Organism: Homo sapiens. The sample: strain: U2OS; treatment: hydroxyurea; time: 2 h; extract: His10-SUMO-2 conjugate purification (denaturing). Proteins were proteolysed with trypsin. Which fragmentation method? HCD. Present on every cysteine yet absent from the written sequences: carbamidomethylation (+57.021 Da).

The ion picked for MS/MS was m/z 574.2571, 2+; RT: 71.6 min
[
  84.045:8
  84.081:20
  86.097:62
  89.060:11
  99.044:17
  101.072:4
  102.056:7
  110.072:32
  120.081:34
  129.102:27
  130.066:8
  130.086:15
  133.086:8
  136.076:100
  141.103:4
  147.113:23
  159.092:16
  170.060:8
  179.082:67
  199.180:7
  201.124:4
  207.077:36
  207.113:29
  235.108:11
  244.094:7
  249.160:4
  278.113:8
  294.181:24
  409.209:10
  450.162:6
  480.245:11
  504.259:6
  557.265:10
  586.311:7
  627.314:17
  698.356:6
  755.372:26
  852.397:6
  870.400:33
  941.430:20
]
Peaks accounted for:
- immonium Y, 136.076
- a1, 179.082
- b1, 207.077
- immonium F, 120.081
- y8, 870.400
- y1-H2O, 129.102
- y7, 755.372
- y2, 294.181
- y1, 147.113
- immonium K-NH3, 84.081
- y9, 941.430
- y5, 627.314
- y1-NH3, 130.086
- y4, 480.245
- y3, 409.209
- b2, 278.113
- internal ADG, 244.094
- y8-H2O, 852.397
- b4, 450.162
- y6, 698.356
Best match: [Carbamyl]-YADGAFADFK
ID confidence: 99%
Mods: carbamylation on the N-terminus
Intensity explained: 65%
Source protein: Zinc finger protein 462 (ZNF462, Q96JM2)
Protein's organism: Homo sapiens
Neutral mass: 1146.500 Da
Residues the ladder does not order: none